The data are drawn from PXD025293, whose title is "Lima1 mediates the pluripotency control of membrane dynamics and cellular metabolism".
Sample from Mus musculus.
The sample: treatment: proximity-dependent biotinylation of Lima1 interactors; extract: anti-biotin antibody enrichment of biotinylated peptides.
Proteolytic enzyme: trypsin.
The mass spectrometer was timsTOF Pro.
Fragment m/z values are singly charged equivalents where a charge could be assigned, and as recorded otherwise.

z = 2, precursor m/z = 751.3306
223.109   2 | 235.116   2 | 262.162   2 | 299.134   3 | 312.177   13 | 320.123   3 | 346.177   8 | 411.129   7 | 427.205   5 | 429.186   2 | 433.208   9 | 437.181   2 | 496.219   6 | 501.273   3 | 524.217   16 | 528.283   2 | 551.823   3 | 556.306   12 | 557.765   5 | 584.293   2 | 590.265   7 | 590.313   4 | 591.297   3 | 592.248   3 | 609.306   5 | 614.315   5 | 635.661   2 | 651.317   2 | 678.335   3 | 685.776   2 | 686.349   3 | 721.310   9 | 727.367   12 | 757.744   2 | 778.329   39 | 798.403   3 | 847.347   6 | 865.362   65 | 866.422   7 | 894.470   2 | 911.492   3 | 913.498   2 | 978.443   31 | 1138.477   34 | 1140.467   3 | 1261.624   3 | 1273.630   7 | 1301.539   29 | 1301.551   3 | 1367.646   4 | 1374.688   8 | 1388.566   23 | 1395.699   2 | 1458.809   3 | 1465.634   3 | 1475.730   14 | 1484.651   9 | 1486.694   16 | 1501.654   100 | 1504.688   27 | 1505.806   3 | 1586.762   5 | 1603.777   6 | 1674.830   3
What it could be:
#1 LSYC[Carbamidomethyl]LSGMYDHR, 0.99
Mods: carbamidomethylation on C4; Backbone bonds with an ion: 10 of 11; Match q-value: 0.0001; Protein: Heterogeneous nuclear ribonucleoprotein F (Hnrnpf, Q9Z2X1); Location: 264-275; Organism: Mus musculus; Measured neutral mass: 1500.647 Da; Termini: one end was not made by the enzyme; Residues the ladder does not order: H11-R12
Fragment assignments:
312.177 → y2
427.205 → y3
590.265 → y4
721.310 → y5
778.329 → y6
865.362 → y7
978.443 → y8
1138.477 → y9
1301.539 → y10
1388.566 → y11
524.217 → b4
847.347 → y7-18
346.177 → b3-18
496.219 → a4
1501.654 → precursor
437.181 → YC[Carbamidomethyl]L internal